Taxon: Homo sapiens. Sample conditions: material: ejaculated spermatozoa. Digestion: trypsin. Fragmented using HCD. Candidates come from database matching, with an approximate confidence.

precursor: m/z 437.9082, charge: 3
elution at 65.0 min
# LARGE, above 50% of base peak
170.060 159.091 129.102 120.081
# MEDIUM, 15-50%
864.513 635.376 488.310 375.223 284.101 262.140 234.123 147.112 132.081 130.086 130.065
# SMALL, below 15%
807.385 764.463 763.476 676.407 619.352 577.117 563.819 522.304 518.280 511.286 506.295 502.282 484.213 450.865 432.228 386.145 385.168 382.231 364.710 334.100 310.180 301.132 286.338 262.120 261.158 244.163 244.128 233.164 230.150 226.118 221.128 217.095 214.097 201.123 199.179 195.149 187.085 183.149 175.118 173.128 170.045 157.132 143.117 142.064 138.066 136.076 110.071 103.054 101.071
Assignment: WNFTKFLIDK
ID confidence: 99%
Calculated mass: 1310.7023 Da; Precursor mass error: +0.4 ppm; Intensity explained: 58%; Protein's organism: Homo sapiens; Observed mass: 1310.703 Da; Order not fixed by the main ion series: W1-N2
Ions assigned: 120.08 (immonium F) | 129.10 (y(1)-18) | 130.09 (y(1)-17) | 147.11 (y(1)) | 159.09 (immonium W) | 230.15 (internal TK) | 233.16 (internal FL-28) | 234.12 (internal NF-28) | 244.13 (y(2)-18) | 261.16 (internal FL) | 262.12 (internal NF) | 262.14 (y(2)) | 284.10 (b(2)-17) | 301.13 (b(2)) | 375.22 (y(3)) | 432.23 (prec-17^3+) | 488.31 (y(4)) | 506.30 (y(8)^2+) | 635.38 (y(5)) | 763.48 (y(6)) | 807.39 (b(6)-17) | 864.51 (y(7))